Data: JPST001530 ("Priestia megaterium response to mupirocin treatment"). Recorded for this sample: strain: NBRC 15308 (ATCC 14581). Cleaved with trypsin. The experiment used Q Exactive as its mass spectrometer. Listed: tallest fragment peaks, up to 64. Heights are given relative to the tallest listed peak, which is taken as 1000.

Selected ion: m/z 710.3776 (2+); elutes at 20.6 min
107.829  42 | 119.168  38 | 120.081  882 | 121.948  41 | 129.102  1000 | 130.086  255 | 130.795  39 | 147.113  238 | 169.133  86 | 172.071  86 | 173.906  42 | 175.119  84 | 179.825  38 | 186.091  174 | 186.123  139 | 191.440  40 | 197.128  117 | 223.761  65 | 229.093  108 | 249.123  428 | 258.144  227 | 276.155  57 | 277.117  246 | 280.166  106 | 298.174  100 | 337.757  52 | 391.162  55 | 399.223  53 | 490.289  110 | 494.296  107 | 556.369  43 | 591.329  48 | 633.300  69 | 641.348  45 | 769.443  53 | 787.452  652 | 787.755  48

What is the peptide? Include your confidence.
FENGGKPVTTLEK
Reliability: 0.99

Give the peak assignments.
147.113 is y1; 276.155 is y2; 490.289 is y4; 591.329 is y5; 787.452 is y7; 277.117 is b2; 391.162 is b3; 633.300 is b6; 129.102 is y1-H2O; 130.086 is y1-NH3; 258.144 is y2-H2O; 769.443 is y7-H2O; 249.123 is a2; 169.133 is int PV-CO; 172.071 is int NG; 186.123 is int GK; 197.128 is int PV; 229.093 is int NGG; 280.166 is int PVT-H2O; 298.174 is int PVT; 399.223 is int PVTT; 641.348 is int PVTTLE; 120.081 is imm(F)

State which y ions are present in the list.
y1, y2, y4, y5 and y7.

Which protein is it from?
DNA topoisomerase 4 subunit B (parE, A0A0B6ABC3), residues 147 to 159.

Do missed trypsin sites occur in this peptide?
No site was missed.

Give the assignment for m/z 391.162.
m/z 391.162: b3, the first 3 residues (FEN), charge 1+.